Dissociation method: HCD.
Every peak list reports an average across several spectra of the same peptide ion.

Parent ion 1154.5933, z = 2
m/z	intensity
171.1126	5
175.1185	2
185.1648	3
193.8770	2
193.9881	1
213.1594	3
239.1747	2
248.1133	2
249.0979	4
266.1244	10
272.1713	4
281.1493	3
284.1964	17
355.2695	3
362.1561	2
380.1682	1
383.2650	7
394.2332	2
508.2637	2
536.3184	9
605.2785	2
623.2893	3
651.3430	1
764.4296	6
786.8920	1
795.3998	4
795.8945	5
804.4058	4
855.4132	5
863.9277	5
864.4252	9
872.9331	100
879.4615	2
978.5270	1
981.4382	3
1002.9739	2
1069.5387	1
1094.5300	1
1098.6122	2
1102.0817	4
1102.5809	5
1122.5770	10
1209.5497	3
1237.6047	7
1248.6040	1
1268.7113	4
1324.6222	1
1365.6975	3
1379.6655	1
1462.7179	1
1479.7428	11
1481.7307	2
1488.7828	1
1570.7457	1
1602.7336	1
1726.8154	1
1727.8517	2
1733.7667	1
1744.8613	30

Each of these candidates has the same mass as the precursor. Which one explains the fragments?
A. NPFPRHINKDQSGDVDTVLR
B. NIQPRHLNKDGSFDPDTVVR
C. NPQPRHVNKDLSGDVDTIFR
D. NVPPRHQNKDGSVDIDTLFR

Option D. Per candidate, the matched b and y ions number 1 for A, 1 for B, 7 for C and 13 for D.

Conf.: 0.99
Peak labels: y1 (175.1185) | int HQ (266.1244) | int HQN (380.1682) | int HQNK (508.2637) | y4 (536.3184) | y5 (651.3430) | y6 (764.4296) | y14-H2O^2+ (795.3998) | y14-NH3^2+ (795.8945) | y14^2+ (804.4058) | y15-H2O^2+ (863.9277) | y15-NH3^2+ (864.4252) | y15^2+ (872.9331) | y7 (879.4615) | y8 (978.5270) | y10 (1122.5770) | y11 (1237.6047) | y12 (1365.6975) | y13-NH3 (1462.7179) | y13 (1479.7428) | y15 (1744.8613)